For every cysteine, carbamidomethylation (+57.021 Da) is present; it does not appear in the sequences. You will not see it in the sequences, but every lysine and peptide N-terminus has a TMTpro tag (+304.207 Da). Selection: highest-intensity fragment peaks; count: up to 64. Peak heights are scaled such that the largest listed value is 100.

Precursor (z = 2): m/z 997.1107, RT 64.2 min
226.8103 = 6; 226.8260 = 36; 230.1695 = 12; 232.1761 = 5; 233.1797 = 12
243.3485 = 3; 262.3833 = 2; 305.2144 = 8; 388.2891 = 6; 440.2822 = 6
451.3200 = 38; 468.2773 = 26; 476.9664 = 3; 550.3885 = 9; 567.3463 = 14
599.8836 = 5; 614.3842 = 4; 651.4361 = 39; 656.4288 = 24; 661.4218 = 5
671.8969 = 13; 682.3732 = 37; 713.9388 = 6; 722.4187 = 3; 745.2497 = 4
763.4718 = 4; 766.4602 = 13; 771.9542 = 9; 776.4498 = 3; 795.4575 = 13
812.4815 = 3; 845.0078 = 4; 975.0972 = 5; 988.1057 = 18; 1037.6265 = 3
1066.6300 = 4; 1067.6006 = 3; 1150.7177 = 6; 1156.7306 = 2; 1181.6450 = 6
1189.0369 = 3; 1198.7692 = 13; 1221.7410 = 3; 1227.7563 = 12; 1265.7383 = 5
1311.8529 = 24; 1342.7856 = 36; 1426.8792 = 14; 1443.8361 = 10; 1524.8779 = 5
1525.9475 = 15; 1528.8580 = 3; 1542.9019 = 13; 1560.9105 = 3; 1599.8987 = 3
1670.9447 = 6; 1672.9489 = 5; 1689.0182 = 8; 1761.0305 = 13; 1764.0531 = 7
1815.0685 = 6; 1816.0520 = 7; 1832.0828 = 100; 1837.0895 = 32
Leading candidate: YVDIKDTVK (confidence 99%)
Elemental formula: C73[13C]21H156N14[15N]6O25 | Theoretical neutral mass: 1992.2077 Da | Precursor mass error: -0.4 ppm | Bonds covered: 8 of 8 | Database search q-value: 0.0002 | Taxon: Bdellovibrio bacteriovorus | Precursor neutral mass: 1992.207 Da | Residues whose order the peaks leave open: none
Fragment assignments:
- cleaved tag, 305.2144
- a1, 440.2822
- y1, 451.3200
- b1, 468.2773
- y2, 550.3885
- b2, 567.3463
- y5²⁺, 599.8836
- b5²⁺, 614.3842
- y3, 651.4361
- y6²⁺, 656.4288
- internal-DIK, 661.4218
- b6²⁺, 671.8969
- b3, 682.3732
- y7²⁺, 713.9388
- b7²⁺, 722.4187
- y8²⁺, 763.4718
- y4, 766.4602
- b8²⁺, 771.9542
- internal-DIKD, 776.4498
- b4, 795.4575
- parent-H2O²⁺, 988.1057
- y5, 1198.7692
- b5, 1227.7563
- y6, 1311.8529
- b6, 1342.7856
- y7, 1426.8792
- b7, 1443.8361
- y8, 1525.9475
- b8, 1542.9019

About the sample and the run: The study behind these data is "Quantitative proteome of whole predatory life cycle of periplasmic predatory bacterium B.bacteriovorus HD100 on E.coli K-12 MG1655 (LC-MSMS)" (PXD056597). Sample from Bdellovibrio bacteriovorus HD100. Digestion of the proteins employed trypsin. Measurements were performed with Orbitrap Fusion Lumos as the instrument.